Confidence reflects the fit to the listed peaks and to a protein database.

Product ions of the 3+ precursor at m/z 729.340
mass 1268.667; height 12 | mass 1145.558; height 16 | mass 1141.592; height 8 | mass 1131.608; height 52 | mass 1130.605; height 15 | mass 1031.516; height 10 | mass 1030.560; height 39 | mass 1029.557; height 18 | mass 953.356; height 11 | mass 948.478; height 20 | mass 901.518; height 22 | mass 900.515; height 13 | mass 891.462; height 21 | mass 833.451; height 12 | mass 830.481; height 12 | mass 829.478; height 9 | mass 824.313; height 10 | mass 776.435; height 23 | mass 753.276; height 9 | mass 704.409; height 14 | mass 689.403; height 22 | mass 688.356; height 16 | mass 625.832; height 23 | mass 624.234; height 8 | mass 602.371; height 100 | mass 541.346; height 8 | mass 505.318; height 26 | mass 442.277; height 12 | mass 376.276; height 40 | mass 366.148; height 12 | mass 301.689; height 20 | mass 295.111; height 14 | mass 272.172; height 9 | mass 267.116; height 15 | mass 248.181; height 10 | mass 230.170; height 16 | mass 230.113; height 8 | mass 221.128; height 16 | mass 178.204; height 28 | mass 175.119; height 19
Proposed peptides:
- M[Oxidation]FAEEEAELTQDSSPEK[TMT6plex], 0.99
Modified residues: oxidation on M1 and a TMT 6/10/11-plex tag on K17
Molecular formula: C89[13C]4H145N20[15N]O37S
Calculated monoisotopic mass: 2184.9936 Da
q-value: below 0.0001
From protein: Nucleotide exchange factor SIL1 (Sil1, Q9EPK6)
Annotation: y(1)+ (376.276) | y(2)+ (505.318) | y(3)+ (602.371) | y(3)++ (301.689) | y(4)+ (689.403) | y(5)+ (776.435) | y(6)+ (891.462) | b(2)+ (295.111) | b(3)+ (366.148) | b(5)+ (624.234) | b(6)+ (753.276) | b(7)+ (824.313) | b(8)+ (953.356) | a(2)+ (267.116) | internal-TQ (230.113) | tag ion (230.170)

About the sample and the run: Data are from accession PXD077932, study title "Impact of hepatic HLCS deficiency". The analysed material came from Mus musculus. Sample details: run type: fraction series; material: liver; genotype: Hlcs floxed; time: 24 h fasted; tmt mix: eGFP-injected control and iCre-injected Hlcs liver knockout; fraction: 21. The digestion used trypsin. Instrument used: Orbitrap Fusion Lumos. Fragmentation used: HCD.